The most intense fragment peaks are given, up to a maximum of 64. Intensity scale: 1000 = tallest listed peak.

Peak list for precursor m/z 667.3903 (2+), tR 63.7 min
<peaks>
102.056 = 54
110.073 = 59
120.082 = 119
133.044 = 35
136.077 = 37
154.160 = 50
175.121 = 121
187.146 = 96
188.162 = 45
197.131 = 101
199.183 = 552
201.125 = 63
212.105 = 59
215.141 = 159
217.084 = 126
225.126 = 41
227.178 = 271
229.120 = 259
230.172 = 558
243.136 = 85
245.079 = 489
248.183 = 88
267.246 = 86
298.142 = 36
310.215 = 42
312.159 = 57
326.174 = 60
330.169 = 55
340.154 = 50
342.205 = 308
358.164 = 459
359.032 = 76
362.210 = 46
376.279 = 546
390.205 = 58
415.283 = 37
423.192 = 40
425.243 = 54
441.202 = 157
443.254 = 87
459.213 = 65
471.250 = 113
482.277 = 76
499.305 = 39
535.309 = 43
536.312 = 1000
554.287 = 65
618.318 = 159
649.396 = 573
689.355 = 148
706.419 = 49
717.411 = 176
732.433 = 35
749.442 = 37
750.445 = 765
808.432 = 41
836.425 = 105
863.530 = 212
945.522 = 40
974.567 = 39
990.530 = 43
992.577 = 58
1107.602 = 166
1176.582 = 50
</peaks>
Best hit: ILDELTLC(+57.02)K(+229.16) (very strong, 99%)
Calculated mass: 1332.7526 Da; Error: +10.1 ppm; Explained intensity: 75%; Cleavages seen: 7 of 8; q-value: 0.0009; Precursor neutral mass: 1332.766 Da; Stretches of unproven order: none
Assignments: y2 at 536.31; y4 at 750.45; y3 at 649.40; whole tag at 230.17; a2 at 199.18; y1 at 376.28; DE internal at 245.08; LDE internal at 358.16; b3 at 342.21; b2 at 227.18; LD internal at 229.12; y5 at 863.53; y7 at 1107.60; LT internal at 215.14; DE-CO internal at 217.08; b4 at 471.25; LT-H2O internal at 197.13; LT-CO internal at 187.15; a4 at 443.25; EL internal at 243.14; DELT internal at 459.21; LD-CO internal at 201.13; y6 at 992.58; immonium E at 102.06; LDE-H2O internal at 340.15; EL-H2O internal at 225.13; y6-H2O at 974.57; y4-H2O at 732.43; immonium C(cam) at 133.04

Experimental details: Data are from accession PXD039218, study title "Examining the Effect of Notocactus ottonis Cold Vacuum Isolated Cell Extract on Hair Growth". The sample: organism: Mus musculus; material: skin; treatment: vehicle (propylene glycol, ethanol, water); time: 1 week; fraction: 4. The digestion used trypsin. Fragmentation was carried out by HCD, with Q Exactive as the instrument.